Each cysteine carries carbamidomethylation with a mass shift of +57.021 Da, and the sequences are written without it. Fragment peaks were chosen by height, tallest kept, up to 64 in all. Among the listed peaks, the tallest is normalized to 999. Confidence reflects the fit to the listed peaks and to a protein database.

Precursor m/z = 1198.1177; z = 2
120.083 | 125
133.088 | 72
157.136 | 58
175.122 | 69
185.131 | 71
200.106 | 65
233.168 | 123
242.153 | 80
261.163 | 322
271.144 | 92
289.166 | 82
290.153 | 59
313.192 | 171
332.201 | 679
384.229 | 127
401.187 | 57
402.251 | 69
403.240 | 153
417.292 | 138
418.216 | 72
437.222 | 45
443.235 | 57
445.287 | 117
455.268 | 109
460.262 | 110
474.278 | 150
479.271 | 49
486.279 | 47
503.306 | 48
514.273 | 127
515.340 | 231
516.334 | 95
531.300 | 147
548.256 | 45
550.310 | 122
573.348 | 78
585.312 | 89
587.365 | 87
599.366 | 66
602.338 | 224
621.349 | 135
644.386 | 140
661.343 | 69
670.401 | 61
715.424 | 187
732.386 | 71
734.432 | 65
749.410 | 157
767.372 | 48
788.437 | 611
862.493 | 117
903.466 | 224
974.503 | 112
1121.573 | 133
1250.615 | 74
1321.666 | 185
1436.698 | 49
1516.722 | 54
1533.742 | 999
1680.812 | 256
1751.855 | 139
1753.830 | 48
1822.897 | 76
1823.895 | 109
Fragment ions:
175.122 → y1
289.166 → y2
402.251 → y3
515.340 → y4
788.437 → y7
903.466 → y8
974.503 → y9
1121.573 → y10
1250.615 → y11
1321.666 → y12
1533.742 → y14
767.372 → y14^2+
1680.812 → y15
1751.855 → y16
1822.897 → y17
261.163 → b2
332.201 → b3
445.287 → b4
573.348 → b5
644.386 → b6
715.424 → b7
862.493 → b8
1516.722 → y14-NH3
233.168 → a2
417.292 → a4
157.136 → int. LA-CO
185.131 → int. LA
200.106 → int. QA
242.153 → int. IQ
271.144 → int. QAA
290.153 → int. AAF
313.192 → int. AIQ
384.229 → int. AIQA
418.216 → int. QAAF
120.083 → Imm-F
1823.895 → y17 13C
Candidate sequences: {"FLAIQAAFPDAEFAN[+0.9840]GTDLLNR": "99%"}
Modified residues: deamidation on N15
Molecular formula: C109H163N27O34
Explained intensity: 71%
Bond coverage: 17 of 21
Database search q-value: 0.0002
Protein match: Aminopeptidase P family protein (ykvY, A0A1D2LE84)
Protein positions: 113-134
Protein's organism: Brochothrix thermosphacta
Neutral mass: 2394.221 Da
Order taken from the database: F1-L2, P9-D10, G16-D18

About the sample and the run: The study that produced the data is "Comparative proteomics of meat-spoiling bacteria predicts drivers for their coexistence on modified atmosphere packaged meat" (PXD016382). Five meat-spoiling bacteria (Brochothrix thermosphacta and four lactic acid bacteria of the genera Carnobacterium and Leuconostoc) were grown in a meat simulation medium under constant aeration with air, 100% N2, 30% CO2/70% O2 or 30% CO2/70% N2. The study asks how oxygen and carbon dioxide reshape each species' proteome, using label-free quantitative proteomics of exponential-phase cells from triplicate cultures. The sample: material: bacterial cells; medium: meat simulation medium; time: exponential growth phase. Digestion protease: trypsin. Recorded with HCD fragmentation (instrument: Q Exactive HF-X).